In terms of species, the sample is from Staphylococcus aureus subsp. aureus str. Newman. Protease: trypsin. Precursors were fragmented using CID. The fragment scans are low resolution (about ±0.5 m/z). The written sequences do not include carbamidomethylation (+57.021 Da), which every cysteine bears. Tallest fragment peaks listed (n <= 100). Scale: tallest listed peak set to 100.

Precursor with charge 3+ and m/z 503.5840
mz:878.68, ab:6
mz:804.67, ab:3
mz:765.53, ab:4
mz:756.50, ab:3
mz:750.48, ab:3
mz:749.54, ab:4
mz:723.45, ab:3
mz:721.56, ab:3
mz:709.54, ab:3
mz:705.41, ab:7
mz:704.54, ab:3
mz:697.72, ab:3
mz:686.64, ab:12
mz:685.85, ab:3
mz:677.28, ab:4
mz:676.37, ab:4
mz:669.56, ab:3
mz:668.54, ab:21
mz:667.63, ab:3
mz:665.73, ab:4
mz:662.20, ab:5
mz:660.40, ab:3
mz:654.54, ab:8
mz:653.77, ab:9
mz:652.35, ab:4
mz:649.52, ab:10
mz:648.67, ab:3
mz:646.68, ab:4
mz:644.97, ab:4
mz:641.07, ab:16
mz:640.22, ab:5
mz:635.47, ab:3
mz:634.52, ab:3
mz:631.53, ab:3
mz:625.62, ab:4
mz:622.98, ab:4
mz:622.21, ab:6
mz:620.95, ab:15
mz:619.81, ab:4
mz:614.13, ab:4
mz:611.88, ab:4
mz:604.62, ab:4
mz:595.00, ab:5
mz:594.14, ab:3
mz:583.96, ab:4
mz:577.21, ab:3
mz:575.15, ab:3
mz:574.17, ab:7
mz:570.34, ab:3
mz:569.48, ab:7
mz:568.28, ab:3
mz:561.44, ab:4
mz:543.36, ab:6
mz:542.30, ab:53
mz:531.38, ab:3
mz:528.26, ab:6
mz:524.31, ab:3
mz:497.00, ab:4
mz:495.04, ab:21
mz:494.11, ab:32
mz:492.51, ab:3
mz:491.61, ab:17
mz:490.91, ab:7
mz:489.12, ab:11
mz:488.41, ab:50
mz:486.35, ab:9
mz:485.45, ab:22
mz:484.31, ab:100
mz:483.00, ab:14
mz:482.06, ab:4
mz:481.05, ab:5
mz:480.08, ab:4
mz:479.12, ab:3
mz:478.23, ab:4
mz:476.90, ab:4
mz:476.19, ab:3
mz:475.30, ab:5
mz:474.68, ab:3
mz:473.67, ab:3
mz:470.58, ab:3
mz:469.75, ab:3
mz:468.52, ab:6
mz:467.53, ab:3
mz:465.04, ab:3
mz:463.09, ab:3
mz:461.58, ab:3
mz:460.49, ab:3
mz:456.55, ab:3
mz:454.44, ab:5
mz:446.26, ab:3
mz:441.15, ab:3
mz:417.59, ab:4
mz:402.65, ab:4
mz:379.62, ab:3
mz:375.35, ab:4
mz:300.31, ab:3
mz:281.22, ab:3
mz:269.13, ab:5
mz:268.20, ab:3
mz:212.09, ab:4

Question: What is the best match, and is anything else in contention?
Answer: HMGTDYK[+8.0142]VDIEGK[+8.0142]
How sure: 0.99

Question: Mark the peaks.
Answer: y8++ (484.31), y6+ (668.54), y11++ (620.95), y12++ (686.64), b11++ (649.52), b6+ (705.41), y5+ (569.48), y4+ (454.44), y6+ M+1 (669.56), y5+ M+1 (570.34), y7+ (804.67)

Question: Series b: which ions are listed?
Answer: b6 and b11.

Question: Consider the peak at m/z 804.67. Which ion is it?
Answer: m/z 804.67 is labelled y7+, which refers to the last 7 residues (KVDIEGK), charge 1+.

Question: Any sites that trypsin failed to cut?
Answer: No missed sites.